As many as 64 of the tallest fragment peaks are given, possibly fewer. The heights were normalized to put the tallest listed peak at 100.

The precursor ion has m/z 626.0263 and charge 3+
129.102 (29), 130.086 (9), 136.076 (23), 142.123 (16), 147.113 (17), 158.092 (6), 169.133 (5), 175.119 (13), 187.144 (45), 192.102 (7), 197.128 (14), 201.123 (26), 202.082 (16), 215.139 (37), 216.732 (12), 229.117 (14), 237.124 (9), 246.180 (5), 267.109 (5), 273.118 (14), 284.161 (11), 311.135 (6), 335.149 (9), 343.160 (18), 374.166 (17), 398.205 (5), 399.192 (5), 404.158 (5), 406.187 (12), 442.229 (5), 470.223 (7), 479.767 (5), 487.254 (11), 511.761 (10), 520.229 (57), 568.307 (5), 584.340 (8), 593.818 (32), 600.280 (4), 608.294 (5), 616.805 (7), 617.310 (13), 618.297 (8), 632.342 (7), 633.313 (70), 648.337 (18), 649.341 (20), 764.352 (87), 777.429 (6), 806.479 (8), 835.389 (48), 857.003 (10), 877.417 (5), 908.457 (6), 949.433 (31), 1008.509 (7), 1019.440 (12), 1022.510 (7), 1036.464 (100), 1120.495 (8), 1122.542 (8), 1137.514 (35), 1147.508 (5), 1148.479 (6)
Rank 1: YTGTRPSNLAKNTILVK
Probability correct: 0.90
Monoisotopic mass: 1875.0578 Da | Share of listed intensity explained: 11% | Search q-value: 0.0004 | Order not shown by the fragments: G3-N8, L9-L15
Fragment matches:
147.11 y1
246.18 y2
806.48 y15++
857.00 y16++
877.42 b8
129.10 y1-H2O
130.09 y1-NH3
237.12 a2
136.08 imm. Y
Probably co-isolated: ITSNAMINAC[+57.0215]R [z=2] - y1 175.12, b2 215.14, y2 335.15, y3 406.19, y4 520.23, y5 633.31, y6 764.35, y7 835.39, y8 949.43, y9 1036.46, y10 1137.51

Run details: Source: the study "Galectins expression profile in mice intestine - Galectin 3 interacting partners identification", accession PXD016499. The sample originates from Mus musculus. Experimental condition: strain: C57BL/6; material: jejunum enterocytes. Protein digestion was performed with trypsin. The peptide ions were fragmented by HCD.